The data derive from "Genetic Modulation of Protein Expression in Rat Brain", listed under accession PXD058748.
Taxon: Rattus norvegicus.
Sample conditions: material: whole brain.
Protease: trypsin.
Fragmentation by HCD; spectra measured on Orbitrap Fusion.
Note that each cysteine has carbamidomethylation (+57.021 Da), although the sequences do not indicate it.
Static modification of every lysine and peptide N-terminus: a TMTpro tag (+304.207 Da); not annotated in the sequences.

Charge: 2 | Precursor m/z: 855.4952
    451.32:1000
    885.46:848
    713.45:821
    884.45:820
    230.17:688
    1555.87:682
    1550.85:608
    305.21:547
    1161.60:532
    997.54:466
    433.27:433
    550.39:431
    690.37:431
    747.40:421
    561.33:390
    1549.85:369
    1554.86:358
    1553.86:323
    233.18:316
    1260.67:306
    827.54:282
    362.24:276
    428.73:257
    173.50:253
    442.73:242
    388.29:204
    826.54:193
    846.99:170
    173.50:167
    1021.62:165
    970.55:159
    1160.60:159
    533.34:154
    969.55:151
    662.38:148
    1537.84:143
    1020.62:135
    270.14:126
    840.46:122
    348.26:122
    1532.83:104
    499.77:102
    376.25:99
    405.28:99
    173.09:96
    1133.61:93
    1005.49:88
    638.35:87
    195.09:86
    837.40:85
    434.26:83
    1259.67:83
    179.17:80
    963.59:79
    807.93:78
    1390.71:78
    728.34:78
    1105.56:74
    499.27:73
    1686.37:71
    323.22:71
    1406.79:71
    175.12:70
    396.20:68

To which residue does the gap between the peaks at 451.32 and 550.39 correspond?
The gap equals 99.07 and corresponds to valine (V), which has a residue mass of 99.07.

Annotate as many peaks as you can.
195.09 internal GH
305.21 intact tag
362.24 b1+
405.28 a2+
433.27 b2+
442.73 b6++
451.32 y1+
499.27 b7++
533.34 a3+
550.39 y2+
561.33 b3+
662.38 a4+
690.37 b4+
713.45 y3+
747.40 b5+
826.54 y4+
884.45 b6+
885.46 b6+ isotope
963.59 y5+
969.55 a7+
970.55 a7+ isotope
997.54 b7+
1020.62 y6+
1021.62 y6+ isotope
1160.60 b8+
1259.67 b9+

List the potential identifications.
#1 GAQEGHIYVK | 0.99

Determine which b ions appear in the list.
b1, b2, b3, b4, b5, b6, b7, b8 and b9.

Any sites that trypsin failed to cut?
Zero.

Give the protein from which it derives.
Opalin (Opalin, A0ABK0LHC2), residues 146 to 155 (other genes whose proteins hold it: 1).

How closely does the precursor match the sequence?
Referenced to the computed m/z of 855.4952, the error is +0.1 ppm.